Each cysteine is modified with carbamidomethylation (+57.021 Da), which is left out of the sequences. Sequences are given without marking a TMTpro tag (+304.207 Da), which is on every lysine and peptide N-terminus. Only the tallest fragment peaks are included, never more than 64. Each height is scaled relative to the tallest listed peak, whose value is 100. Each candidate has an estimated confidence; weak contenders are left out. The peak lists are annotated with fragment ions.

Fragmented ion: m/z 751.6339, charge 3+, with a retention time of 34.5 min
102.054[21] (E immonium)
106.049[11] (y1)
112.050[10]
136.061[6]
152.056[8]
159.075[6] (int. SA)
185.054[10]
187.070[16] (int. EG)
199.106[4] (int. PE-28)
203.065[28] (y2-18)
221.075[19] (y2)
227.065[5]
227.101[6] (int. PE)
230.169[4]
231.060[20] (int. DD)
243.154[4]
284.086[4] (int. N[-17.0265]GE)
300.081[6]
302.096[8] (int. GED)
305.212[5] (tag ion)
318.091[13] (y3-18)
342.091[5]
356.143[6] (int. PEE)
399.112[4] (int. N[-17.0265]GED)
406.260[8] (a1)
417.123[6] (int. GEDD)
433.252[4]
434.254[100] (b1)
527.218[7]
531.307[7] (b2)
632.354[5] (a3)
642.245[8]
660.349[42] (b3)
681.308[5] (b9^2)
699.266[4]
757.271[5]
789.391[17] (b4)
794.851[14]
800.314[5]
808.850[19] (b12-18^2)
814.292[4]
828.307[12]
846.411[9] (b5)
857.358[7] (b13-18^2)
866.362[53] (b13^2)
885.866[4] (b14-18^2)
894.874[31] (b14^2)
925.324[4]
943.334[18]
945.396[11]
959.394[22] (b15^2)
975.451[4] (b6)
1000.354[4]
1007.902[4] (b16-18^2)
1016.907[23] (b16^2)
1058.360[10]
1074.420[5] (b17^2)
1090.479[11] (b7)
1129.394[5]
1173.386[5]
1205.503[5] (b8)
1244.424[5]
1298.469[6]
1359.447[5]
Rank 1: EPEEGEDDRDSAN[-17.0265]GEDDS 0.70 / other 0.30
Precursor neutral mass: 2251.880 Da

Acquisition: Sample details: fraction: 1. Enzymatic digestion was performed using trypsin. Peptide fragmentation: HCD.